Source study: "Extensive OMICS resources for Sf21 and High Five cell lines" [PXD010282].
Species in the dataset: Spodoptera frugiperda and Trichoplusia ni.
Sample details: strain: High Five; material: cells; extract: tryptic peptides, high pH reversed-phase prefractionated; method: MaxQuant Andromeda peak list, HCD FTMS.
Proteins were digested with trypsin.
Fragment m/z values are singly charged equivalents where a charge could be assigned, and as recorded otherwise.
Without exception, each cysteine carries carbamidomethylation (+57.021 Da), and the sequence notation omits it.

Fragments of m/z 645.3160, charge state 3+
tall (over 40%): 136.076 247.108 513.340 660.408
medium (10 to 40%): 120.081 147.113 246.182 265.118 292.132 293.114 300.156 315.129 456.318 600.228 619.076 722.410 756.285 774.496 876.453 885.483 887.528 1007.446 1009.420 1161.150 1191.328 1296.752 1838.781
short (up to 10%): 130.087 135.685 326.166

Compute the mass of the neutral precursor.
Evaluating 3 × (m/z − 1.00728) gives 1932.926 Da.

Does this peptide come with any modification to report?
No reportable modification.

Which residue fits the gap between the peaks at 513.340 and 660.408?
Gap 147.068: phenylalanine (F), residue mass 147.068.

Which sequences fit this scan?
YEDGYQYQNIFGPLVK - very high

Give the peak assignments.
120.081 is Imm-F, 130.087 is y1-NH3, 136.076 is Imm-Y, 147.113 is y1, 246.182 is y2, 265.118 is a2, 292.132 is internal YQ, 293.114 is b2, 456.318 is y4, 513.340 is y5, 660.408 is y6, 756.285 is b6, 887.528 is y8

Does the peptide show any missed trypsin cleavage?
None were missed.

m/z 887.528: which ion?
At m/z 887.528: y8, corresponding to the last 8 residues (NIFGPLVK), charge 1+.

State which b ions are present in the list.
b2 and b6.

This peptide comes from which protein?
DNA helicase (LOC118273940, A0A2H1W000, Spodoptera frugiperda), residues 275 to 290 (shared; other genes: 1).